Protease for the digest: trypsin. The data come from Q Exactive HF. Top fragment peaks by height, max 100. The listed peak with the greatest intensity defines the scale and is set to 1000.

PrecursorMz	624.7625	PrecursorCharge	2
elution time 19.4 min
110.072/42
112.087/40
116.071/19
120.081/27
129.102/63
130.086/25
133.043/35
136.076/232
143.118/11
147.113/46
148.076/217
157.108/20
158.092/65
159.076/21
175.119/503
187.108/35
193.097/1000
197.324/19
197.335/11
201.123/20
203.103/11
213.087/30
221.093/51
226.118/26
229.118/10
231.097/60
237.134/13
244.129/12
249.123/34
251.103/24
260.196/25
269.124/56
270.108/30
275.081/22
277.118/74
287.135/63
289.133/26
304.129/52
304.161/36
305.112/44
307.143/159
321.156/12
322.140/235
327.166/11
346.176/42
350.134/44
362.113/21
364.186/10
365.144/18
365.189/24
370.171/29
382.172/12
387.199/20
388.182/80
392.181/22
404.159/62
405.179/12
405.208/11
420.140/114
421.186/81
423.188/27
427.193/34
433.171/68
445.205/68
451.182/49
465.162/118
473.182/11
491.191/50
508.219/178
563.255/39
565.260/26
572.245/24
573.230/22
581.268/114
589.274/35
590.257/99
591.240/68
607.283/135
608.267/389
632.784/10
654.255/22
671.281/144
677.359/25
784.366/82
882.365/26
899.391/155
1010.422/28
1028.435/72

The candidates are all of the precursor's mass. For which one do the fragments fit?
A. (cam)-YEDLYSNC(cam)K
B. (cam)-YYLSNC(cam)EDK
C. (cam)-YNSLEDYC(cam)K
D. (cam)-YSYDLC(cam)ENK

Choice A, (cam)-YEDLYSNC(cam)K. b and y ion matches: 11 for A, 3 for B, 4 for C and 3 for D.

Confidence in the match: 85%
Assigned peaks: 129.102 = y1-H2O, 130.086 = y1-NH3, 133.043 = Imm-C(cam), 136.076 = Imm-Y, 147.113 = y1, 193.097 = a1, 201.123 = int. DL-CO, 221.093 = b1, 229.118 = int. DL, 251.103 = int. YS, 275.081 = int. NC(cam), 289.133 = y2-H2O, 307.143 = y2, 322.140 = a2, 346.176 = int. LYS-H2O, 350.134 = b2, 362.113 = int. SNC(cam), 364.186 = int. LYS, 365.144 = int. YSN, 392.181 = int. DLY, 404.159 = y3-NH3, 421.186 = y3, 465.162 = b3, 491.191 = y4-NH3, 508.219 = y4, 654.255 = y5-NH3, 671.281 = y5, 784.366 = y6, 882.365 = y7-NH3, 899.391 = y7, 1010.422 = y8-H2O, 1028.435 = y8